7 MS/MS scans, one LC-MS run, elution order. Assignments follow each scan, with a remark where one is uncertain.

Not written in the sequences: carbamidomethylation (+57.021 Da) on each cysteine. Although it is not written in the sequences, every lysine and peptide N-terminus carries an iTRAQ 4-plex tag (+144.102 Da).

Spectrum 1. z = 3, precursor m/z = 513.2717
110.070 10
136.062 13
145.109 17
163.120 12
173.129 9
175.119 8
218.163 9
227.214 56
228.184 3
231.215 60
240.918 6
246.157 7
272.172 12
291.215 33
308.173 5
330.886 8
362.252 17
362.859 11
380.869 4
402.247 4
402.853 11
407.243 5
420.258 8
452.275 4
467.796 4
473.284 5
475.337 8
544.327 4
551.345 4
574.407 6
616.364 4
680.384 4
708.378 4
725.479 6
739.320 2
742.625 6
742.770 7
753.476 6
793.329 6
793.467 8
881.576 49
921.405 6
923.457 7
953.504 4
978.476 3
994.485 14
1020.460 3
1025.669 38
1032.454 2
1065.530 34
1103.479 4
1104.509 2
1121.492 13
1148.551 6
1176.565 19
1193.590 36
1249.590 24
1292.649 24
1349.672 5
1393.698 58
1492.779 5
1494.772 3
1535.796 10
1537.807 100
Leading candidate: TVQAAAICHEK with a sodium ion in place of a proton (+21.982 Da); the site is not settled - highly likely, 90%
Neutral mass: 1536.793 Da
Marked peaks: 110.070 [immonium H]; 145.109 [whole tag]; 218.163 [a1]; 246.157 [b1]; 291.215 [y1]; 473.284 [b3]; 544.327 [b4]; 739.320 [y4]; 923.457 [y6]; 994.485 [y7]; 1065.530 [y8]; 1176.565 [y9-NH3]; 1193.590 [y9]; 1292.649 [y10]; 1537.807 [prec]

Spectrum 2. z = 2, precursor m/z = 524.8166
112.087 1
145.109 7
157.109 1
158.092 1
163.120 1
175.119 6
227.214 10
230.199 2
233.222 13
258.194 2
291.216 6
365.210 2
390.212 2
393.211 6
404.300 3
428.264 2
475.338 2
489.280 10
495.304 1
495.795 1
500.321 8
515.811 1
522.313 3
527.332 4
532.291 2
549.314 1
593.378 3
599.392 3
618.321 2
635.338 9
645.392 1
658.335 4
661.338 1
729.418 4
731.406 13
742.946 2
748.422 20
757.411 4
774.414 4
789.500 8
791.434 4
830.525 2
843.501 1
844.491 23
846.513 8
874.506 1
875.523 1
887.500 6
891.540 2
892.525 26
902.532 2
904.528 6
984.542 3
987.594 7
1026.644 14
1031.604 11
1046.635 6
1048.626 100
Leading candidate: ILEVPVGR with a sodium ion in place of a proton (+21.982 Da); the site is not settled - about even, 40%; or anything else - about even, 60%
Neutral mass: 1047.619 Da
Marked peaks: 112.087 [immonium R-NH3]; 145.109 [whole tag]; 157.109 [y1-H2O]; 158.092 [y1-NH3]; 175.119 [y1]; 230.199 [a1]; 258.194 [b1]; 428.264 [y4]; 515.811 [prec-H2O(2+)]; 527.332 [y5]; 661.338 [y6-NH3]; 774.414 [y7-NH3]; 791.434 [y7]; 846.513 [a7]; 874.506 [b7]; 1048.626 [prec]

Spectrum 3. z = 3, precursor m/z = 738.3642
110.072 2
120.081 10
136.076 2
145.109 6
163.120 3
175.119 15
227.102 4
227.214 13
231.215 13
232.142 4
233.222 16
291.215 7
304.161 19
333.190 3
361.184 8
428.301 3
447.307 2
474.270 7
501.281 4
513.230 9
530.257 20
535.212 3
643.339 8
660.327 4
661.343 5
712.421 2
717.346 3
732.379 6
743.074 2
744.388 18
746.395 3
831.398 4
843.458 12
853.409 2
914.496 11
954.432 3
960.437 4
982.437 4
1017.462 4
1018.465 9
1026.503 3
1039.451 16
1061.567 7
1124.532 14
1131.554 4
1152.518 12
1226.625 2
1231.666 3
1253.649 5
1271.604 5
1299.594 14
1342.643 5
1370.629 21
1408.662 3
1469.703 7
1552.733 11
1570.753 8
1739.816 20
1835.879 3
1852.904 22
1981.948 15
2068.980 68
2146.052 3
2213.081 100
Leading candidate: SELGEGNEGIFAVTIPEER and a sodium ion in place of a proton (+21.982 Da), position not fixed by the fragments - highly likely, 90%
Neutral mass: 2212.071 Da
Marked peaks: 120.081 [immonium F]; 145.109 [whole tag]; 175.119 [y1]; 227.102 [int. PE]; 232.142 [b1]; 304.161 [y2]; 333.190 [a2]; 361.184 [b2]; 474.270 [b3]; 513.230 [y4-NH3]; 530.257 [y4]; 643.339 [y5]; 660.327 [b5]; 717.346 [b6]; 744.388 [y6]; 831.398 [b7]; 843.458 [y7]; 914.496 [y8]; 1039.451 [b9]; 1061.567 [y9]; 1124.532 [a10]; 1152.518 [b10]; 1231.666 [y11]; 1271.604 [a11]; 1299.594 [b11]; 1342.643 [a12]; 1370.629 [b12]; 1469.703 [b13]; 1552.733 [b14-H2O]; 1570.753 [b14]; 1739.816 [y16]; 1835.879 [y17-NH3]; 1852.904 [y17]; 1981.948 [y18]; 2213.081 [prec]

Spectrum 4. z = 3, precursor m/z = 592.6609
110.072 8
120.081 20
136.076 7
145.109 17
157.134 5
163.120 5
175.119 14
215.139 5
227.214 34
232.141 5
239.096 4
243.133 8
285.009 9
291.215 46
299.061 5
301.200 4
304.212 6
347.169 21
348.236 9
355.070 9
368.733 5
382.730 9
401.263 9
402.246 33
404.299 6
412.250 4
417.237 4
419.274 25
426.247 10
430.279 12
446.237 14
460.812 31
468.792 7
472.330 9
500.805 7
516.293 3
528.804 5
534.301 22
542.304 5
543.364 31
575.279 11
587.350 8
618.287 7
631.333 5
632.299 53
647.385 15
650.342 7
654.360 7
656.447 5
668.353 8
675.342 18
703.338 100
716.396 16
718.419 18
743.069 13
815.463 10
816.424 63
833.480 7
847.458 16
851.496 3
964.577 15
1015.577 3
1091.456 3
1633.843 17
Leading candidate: SDVEGALLEALN[+0.9840]QK - almost certain, 99%
Calculated mass: 1774.9556 Da | Neutral mass: 1774.961 Da
Marked peaks: 145.109 [whole tag]; 215.139 [int. LE-CO]; 232.141 [b1]; 243.133 [int. LE]; 291.215 [y1]; 347.169 [b2]; 401.263 [y2-H2O]; 402.246 [y2-NH3]; 419.274 [y2]; 446.237 [b3]; 516.293 [y3-H2O]; 528.804 [y8-NH3(2+)]; 534.301 [y3]; 575.279 [b4]; 632.299 [b5]; 647.385 [y4]; 675.342 [a6]; 703.338 [b6]; 718.419 [y5]; 816.424 [b7]; 847.458 [y6]

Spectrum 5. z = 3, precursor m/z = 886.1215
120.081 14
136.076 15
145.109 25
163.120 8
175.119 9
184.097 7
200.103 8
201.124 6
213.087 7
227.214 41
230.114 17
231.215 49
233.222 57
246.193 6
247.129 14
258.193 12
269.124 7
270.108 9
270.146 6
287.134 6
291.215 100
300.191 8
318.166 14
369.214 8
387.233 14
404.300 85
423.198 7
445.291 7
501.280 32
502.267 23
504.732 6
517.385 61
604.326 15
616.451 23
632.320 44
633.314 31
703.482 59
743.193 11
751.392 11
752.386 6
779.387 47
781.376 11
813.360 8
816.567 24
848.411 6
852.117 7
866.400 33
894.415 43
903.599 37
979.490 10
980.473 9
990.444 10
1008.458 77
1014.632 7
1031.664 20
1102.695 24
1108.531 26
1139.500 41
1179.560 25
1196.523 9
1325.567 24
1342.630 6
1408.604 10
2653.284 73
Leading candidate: LENMFN[+0.9840]NMGETQAQSLSVIIK - almost certain, 98%
Calculated mass: 2655.3492 Da | Neutral mass: 2655.343 Da
Marked peaks: 120.081 [immonium F]; 145.109 [whole tag]; 200.103 [int. QA]; 201.124 [int. SL]; 230.114 [int. TQ]; 258.193 [b1]; 269.124 [int. AQS-H2O]; 287.134 [int. AQS]; 291.215 [y1]; 300.191 [int. LSV]; 387.233 [b2]; 404.300 [y2]; 501.280 [b3]; 517.385 [y3]; 604.326 [a4]; 616.451 [y4]; 632.320 [b4]; 703.482 [y5]; 751.392 [a5]; 779.387 [b5]; 816.567 [y6]; 894.415 [b6]; 903.599 [y7]; 990.444 [b7-H2O]; 1008.458 [b7]; 1014.632 [y8-NH3]; 1031.664 [y8]; 1102.695 [y9]; 1139.500 [b8]; 1196.523 [b9]; 1325.567 [b10]; 1408.604 [b11-H2O]

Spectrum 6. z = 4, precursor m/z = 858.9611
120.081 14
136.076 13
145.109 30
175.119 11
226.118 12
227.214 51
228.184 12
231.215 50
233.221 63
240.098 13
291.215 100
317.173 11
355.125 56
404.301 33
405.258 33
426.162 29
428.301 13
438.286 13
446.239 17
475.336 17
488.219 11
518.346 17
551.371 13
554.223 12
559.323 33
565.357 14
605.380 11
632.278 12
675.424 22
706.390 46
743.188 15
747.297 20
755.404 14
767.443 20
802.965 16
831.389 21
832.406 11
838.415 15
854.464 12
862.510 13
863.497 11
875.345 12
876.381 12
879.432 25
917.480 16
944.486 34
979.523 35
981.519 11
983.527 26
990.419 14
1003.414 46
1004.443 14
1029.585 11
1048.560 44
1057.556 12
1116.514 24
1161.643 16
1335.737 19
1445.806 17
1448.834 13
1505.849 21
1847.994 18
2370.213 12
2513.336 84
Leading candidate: NNDGSDQQIAVSGIFIAIGHKPN[+0.9840]TDIFK - highly likely, 90%
Calculated mass: 3431.8051 Da | Neutral mass: 3431.815 Da
Marked peaks: 120.081 [immonium F]; 145.109 [whole tag]; 291.215 [y1]; 438.286 [y2]; 488.219 [b3]; 551.371 [y3]; 632.278 [b5]; 747.297 [b6]; 767.443 [y5]; 854.464 [prec-H2O(4+)]; 863.497 [y13-NH3(2+)]; 875.345 [b7]; 979.523 [y7]; 1003.414 [b8]; 1116.514 [b9]; 1445.806 [y10]

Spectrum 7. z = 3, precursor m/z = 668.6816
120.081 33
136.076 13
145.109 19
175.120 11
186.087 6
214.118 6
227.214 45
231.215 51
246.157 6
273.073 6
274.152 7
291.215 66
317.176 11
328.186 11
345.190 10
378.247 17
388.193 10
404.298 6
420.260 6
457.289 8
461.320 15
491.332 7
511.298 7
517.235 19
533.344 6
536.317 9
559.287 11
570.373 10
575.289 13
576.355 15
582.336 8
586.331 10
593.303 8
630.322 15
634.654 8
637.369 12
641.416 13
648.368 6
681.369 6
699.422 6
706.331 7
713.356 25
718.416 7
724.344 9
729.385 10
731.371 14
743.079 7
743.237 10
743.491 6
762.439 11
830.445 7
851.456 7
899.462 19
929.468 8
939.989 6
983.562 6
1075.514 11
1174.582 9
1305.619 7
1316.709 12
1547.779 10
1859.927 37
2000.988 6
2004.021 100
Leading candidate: EALQLMVEAAEAAGYK plus a sodium ion in place of a proton (+21.982 Da), site not determined - highly likely, 90%
Neutral mass: 2003.023 Da
Marked peaks: 136.076 [immonium Y]; 145.109 [whole tag]; 246.157 [a1]; 274.152 [b1]; 291.215 [y1]; 345.190 [b2]; 511.298 [y3]; 582.336 [y4]; 586.331 [b4]; 699.422 [b5]; 1075.514 [y9]; 1174.582 [y10]; 1305.619 [y11]; 2004.021 [prec]

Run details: Sample organism: Neisseria gonorrhoeae. The peptides come from proteins digested with trypsin. The spectra were recorded on Q Exactive.